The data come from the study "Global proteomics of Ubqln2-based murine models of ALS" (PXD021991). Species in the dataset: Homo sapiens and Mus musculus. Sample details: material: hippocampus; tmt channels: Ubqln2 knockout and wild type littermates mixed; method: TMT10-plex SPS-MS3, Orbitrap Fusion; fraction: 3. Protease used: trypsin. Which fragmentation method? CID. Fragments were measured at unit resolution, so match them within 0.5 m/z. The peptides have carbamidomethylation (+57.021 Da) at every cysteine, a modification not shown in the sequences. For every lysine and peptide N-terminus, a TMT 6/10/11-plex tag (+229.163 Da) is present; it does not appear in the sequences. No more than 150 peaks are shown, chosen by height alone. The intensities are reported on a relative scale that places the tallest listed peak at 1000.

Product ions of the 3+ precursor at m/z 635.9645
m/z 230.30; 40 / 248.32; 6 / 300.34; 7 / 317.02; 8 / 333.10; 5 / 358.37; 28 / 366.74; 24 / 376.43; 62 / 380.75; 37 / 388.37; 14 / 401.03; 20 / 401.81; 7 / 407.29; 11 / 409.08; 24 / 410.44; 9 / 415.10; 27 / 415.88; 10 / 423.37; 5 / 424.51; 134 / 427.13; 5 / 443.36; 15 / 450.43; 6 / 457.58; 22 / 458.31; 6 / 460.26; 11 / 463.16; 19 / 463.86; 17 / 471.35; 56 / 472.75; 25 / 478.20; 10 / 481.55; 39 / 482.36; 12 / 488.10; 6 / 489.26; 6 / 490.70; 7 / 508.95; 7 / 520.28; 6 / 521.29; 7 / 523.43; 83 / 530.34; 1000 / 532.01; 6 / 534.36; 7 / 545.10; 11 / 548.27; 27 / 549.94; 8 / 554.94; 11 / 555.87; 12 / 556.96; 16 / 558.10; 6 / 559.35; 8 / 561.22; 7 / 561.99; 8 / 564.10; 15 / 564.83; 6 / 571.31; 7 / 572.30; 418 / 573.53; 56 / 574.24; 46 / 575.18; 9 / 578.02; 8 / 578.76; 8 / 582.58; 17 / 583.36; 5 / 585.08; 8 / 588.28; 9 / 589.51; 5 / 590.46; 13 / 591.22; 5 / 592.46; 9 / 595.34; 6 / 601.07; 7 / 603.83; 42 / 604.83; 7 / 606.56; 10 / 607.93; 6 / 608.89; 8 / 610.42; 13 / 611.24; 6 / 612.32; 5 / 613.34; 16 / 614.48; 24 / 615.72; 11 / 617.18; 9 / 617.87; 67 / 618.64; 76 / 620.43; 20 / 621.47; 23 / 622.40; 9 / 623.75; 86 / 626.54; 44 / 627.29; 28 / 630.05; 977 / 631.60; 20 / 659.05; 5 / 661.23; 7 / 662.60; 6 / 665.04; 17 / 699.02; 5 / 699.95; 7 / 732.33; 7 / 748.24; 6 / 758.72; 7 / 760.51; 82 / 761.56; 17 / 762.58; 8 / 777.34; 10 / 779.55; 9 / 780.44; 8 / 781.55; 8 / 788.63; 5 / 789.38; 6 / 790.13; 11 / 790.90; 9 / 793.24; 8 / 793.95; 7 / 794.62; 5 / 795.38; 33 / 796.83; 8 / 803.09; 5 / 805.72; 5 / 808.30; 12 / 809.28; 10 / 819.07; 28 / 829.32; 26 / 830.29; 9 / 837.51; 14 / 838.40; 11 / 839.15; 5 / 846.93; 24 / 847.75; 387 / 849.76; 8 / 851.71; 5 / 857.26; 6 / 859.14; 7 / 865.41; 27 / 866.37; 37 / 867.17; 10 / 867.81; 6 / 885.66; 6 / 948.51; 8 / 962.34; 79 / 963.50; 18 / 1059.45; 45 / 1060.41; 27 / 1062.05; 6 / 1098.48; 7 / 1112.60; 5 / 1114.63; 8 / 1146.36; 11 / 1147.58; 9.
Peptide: MVYHSPPGGECASER (99%)
Modified residues: only the fixed ones; Theoretical neutral mass: 1904.8712 Da; Cleavages seen: 6 of 14; Protein: 480-kDa ankyrinG (Ank3, W6PPR4); Location: 2242-2256; Protein's organism: Mus musculus; Precursor neutral mass: 1904.872 Da; Order not shown by the fragments: M1-Y3, E10-R15
What each peak is:
  376.43 y(6)++
  380.75 b(4)++
  424.51 b(5)++ or y(8)-H2O++
  530.34 y(10)++
  623.75 b(3)
  630.05 precursor-H2O+++
  760.51 b(4)
  761.56 b(4) iso1
  847.75 b(5)
  865.41 y(8)
  962.34 y(9)
  963.50 y(9) iso1
  1059.45 y(10)
  1060.41 y(10) iso1